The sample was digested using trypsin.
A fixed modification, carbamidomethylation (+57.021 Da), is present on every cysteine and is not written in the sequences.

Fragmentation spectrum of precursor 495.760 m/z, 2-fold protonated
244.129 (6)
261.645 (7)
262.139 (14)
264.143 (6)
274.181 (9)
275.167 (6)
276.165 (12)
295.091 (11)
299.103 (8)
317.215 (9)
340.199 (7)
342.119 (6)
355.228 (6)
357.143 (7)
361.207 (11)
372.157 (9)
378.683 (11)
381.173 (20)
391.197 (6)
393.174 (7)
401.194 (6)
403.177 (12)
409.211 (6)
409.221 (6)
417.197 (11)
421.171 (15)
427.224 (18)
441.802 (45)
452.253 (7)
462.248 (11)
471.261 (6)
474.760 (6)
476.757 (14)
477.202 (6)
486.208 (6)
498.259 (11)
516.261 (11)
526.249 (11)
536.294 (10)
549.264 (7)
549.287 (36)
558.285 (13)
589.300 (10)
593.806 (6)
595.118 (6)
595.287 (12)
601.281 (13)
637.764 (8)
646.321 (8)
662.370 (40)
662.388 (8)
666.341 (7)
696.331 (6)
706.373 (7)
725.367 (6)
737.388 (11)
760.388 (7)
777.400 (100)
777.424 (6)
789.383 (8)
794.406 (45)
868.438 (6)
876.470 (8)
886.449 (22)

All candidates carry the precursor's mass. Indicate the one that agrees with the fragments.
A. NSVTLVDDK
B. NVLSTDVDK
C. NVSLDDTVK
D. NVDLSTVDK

D, which is NVDLSTVDK. Matched ions (b and y): 2 for A, 4 for B, 3 for C and 7 for D.

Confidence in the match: near certain
What each peak is:
m/z 262.139: y2 +DK
m/z 361.207: y3 +V
m/z 462.248: y4 +T
m/z 549.287: y5 +S
m/z 662.370: y6 +L
m/z 777.400: y7 +D
m/z 876.470: y8 +V
m/z 244.129: y2-H2O
m/z 417.197: internal DLST